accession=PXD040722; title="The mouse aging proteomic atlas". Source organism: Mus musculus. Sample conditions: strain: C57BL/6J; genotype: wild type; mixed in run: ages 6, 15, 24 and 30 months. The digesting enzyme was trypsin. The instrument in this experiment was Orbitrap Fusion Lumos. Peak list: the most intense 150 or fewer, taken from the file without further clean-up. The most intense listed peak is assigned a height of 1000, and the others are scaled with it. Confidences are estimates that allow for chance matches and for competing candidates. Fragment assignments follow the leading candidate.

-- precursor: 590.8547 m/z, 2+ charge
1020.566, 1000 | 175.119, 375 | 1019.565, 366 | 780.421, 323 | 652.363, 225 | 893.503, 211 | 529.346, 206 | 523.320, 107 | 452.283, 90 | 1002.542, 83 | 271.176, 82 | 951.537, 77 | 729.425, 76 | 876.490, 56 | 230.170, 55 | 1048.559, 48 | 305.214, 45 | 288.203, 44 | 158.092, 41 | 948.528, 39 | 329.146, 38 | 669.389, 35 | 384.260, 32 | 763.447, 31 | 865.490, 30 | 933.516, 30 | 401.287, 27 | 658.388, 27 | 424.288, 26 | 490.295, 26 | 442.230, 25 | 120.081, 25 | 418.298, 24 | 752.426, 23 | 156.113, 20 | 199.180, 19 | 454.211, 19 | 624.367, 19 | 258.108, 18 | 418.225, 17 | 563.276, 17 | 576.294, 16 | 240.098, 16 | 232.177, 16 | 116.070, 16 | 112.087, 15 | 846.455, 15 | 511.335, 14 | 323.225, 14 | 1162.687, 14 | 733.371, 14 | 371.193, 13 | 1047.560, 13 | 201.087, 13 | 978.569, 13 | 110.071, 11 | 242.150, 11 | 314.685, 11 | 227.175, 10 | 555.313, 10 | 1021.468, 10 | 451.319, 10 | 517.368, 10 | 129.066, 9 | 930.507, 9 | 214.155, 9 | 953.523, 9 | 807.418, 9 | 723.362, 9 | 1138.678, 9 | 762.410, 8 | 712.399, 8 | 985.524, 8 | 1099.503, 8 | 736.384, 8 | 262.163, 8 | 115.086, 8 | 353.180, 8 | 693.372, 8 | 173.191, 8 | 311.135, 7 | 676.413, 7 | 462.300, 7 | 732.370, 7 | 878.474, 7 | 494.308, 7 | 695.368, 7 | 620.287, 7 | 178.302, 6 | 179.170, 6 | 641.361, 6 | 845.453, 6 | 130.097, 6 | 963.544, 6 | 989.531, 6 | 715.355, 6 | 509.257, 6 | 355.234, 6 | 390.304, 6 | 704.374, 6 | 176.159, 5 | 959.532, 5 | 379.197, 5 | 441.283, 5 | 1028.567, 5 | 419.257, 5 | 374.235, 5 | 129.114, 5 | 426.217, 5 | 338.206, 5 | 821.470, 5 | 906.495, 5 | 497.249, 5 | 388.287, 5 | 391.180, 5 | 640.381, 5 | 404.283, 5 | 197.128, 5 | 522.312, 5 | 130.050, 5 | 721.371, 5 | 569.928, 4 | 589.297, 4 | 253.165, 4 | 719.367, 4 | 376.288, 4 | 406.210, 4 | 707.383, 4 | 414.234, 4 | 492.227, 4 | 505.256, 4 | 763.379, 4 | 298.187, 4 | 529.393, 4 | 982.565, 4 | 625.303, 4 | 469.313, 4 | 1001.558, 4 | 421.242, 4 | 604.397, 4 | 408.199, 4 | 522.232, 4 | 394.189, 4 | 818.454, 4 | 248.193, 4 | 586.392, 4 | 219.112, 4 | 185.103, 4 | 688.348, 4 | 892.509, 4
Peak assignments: 175.12 = y1 +R | 288.20 = y2 +I | 401.29 = y3 +L | 529.35 = y4 +Q | 658.39 = y5 +E | 729.43 = y6 +A | 452.28 = b1 +[TMTpro]-F | 523.32 = b2 +A | 652.36 = b3 +E | 780.42 = b4 +Q | 893.50 = b5 +L | 158.09 = y1-17 | 271.18 = y2-17 | 384.26 = y3-17 | 511.34 = y4-18 | 640.38 = y5-18 | 641.36 = y5-17 | 712.40 = y6-17 | 762.41 = b4-18 | 424.29 = a1 | 624.37 = a3 | 752.43 = a4 | 199.18 = int. LI-28 | 201.09 = int. AE | 214.16 = int. QL-28 | 227.18 = int. LI | 240.10 = int. EQ-18 | 242.15 = int. QL | 258.11 = int. EQ | 311.14 = int. AEQ-18 | 329.15 = int. AEQ | 353.18 = int. EQL-18 | 355.23 = int. QLI | 371.19 = int. EQL | 442.23 = int. AEQL | 112.09 = Imm-R-17 | 120.08 = Imm-F | 129.11 = Imm-R | 305.21 = intact tag
Sequences that fit:
1. [TMTpro]-FAEQLIR 0.99
Modifications: a TMTpro tag on the N-terminus
Calculated monoisotopic mass: 1179.6936 Da
Intensity explained: 47%
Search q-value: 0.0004
Organism: Mus musculus
Observed mass: 1179.695 Da